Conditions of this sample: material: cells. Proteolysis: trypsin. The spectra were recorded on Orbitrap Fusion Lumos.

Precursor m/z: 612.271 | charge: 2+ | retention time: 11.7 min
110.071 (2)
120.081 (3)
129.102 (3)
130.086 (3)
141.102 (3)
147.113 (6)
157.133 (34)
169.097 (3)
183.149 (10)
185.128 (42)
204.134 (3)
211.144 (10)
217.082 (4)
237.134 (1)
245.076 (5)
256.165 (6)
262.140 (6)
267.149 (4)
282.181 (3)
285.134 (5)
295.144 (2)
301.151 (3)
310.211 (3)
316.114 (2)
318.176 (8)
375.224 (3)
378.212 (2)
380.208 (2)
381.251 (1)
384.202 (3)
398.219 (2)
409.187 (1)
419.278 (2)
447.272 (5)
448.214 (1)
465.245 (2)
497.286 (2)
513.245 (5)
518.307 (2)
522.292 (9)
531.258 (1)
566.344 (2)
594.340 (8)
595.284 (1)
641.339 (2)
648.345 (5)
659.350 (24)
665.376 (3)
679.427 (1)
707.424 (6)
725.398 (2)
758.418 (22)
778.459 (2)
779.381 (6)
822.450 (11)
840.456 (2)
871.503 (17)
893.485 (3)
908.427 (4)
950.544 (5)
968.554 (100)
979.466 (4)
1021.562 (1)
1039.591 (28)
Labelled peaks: 648.345 y5, 779.381 y6 +M, 908.427 y7 +E, 979.466 y8 +A, 245.076 b2 +DE, 316.114 b3 +A, 217.082 a2
Best match: DEAEMSSWLR (0.90)
Modifications: none | Chemical formula: C51H78N14O19S | Matched intensity: 6% | Bond coverage: 4 of 9 | Measured neutral mass: 1222.527 Da | Order not fixed by the main ion series: D1-E2, S6-R10